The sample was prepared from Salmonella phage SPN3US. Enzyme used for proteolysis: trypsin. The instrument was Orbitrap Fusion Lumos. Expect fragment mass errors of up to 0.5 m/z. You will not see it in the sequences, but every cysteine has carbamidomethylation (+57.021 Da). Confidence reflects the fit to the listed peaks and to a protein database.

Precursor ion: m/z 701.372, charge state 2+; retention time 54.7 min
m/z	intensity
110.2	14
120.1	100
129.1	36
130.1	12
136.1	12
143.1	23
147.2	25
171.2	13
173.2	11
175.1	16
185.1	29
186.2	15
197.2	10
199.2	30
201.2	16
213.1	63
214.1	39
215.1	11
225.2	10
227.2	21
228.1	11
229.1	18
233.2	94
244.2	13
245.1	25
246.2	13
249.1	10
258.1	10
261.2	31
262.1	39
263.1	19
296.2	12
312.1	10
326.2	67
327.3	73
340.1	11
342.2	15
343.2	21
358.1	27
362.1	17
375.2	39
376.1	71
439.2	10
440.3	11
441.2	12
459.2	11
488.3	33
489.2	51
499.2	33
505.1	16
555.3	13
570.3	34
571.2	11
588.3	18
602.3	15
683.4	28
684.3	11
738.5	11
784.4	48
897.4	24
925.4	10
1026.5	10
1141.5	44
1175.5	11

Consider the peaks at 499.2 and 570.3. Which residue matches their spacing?
gap=71.1; residue=alanine (A); residue mass=71.0

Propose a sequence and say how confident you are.
FLDELTLAHSQK
Match probability: 99%
Competing matches: none in contention

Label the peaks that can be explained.
233.2 [a2], 376.1 [b3], 784.4 [y7], 1141.5 [y10], 129.1 [y1-H2O], 570.3 [y5], 499.2 [y4], 261.2 [b2], 683.4 [y6], 358.1 [b3-H2O], 147.2 [y1], 897.4 [y8], 362.1 [y3], 505.1 [b4], 342.2 [y6++], 110.2 [immonium H], 684.3 [y6 isotope], 571.2 [y5 isotope], 1026.5 [y9], 258.1 [y2-NH3]

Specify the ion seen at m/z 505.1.
That peak, m/z 505.1, is b4: the first 4 residues (FLDE), charge 1+.

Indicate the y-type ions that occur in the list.
y1, y3, y4, y5, y6, y7, y8, y9 and y10.